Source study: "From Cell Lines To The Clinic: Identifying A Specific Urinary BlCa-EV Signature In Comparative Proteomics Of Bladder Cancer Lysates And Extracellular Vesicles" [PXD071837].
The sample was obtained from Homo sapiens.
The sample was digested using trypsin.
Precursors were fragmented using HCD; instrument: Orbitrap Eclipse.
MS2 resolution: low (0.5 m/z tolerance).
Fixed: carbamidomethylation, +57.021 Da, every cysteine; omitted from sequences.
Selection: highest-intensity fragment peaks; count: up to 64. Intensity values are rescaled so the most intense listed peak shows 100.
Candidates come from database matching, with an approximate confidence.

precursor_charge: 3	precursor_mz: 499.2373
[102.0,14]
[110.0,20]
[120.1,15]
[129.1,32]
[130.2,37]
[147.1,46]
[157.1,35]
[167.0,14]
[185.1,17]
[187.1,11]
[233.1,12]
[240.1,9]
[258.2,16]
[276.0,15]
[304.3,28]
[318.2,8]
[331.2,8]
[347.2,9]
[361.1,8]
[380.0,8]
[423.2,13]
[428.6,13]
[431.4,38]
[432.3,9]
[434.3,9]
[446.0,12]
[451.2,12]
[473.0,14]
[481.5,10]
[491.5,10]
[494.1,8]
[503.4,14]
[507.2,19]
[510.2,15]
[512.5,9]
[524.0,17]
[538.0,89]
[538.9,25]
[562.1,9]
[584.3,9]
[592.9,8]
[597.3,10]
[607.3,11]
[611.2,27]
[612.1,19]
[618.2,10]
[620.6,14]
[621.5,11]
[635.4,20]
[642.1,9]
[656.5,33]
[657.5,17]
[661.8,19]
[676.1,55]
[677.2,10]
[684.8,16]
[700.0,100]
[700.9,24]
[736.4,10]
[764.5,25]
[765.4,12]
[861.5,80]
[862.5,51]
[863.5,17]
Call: PSAGQGHPSAVCAEK (confidence 99%)
Modifications: only the fixed ones | Mass error: +1.0 ppm | Cleavages seen: 8 of 14 | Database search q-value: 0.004 | Protein match: Biorientation of chromosomes in cell division protein 1-like 1 (BOD1L1, Q8NFC6) | Protein positions: 2416-2430 | Species: Homo sapiens | Observed mass: 1494.690 Da | Residues the ladder does not order: A3-H7, P8-A10
Labelled peaks: 110.0 is immonium H; 129.1 is y1-H2O; 130.2 is y1-NH3; 147.1 is y1; 157.1 is a2; 185.1 is b2; 258.2 is y2-H2O; 276.0 is y2; 318.2 is b7²⁺; 347.2 is y3; 423.2 is b5-H2O; 431.4 is y8²⁺; 446.0 is b10²⁺; 507.2 is y4; 635.4 is b7; 656.5 is y13²⁺; 700.0 is y14²⁺; 861.5 is y8; 862.5 is y8 13C